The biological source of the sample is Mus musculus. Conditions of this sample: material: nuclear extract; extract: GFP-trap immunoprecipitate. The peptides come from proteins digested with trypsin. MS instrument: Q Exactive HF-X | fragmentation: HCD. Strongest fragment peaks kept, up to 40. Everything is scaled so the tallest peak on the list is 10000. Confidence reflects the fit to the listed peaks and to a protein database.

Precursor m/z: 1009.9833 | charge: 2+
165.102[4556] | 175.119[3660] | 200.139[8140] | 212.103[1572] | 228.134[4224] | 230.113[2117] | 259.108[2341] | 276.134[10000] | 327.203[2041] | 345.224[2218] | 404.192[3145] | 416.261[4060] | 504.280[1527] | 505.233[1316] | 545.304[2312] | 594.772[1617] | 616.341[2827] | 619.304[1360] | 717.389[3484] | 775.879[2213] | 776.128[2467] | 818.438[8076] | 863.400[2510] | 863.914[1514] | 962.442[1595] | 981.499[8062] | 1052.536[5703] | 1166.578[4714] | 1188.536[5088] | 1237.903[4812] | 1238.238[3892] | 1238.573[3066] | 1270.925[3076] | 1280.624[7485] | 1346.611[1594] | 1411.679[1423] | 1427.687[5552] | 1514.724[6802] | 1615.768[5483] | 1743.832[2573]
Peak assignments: y1 at 175.119, y3 at 345.224, y4 at 416.261, y5 at 545.304, y6 at 616.341, y7 at 717.389, y8 at 818.438, y9 at 981.499, y10 at 1052.536, y11 at 1166.578, y12 at 1280.624, y13 at 1427.687, y14 at 1514.724, y15 at 1615.768, y16 at 1743.832, b2 at 276.134, b3 at 404.192, b2-NH3 at 259.108, int(QT-H2O) at 212.103, int(QT) at 230.113
Rank 1: FQQTSFNNAYTTAEAGIR
Match confidence: confident, 99%
PTMs: none | Calculated monoisotopic mass: 2017.9494 Da | Precursor error: +1.3 ppm | Intensity explained: 61% | Backbone bonds with an ion: 15 of 17 | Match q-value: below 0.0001 | Taxon: Mus musculus | Observed mass: 2017.952 Da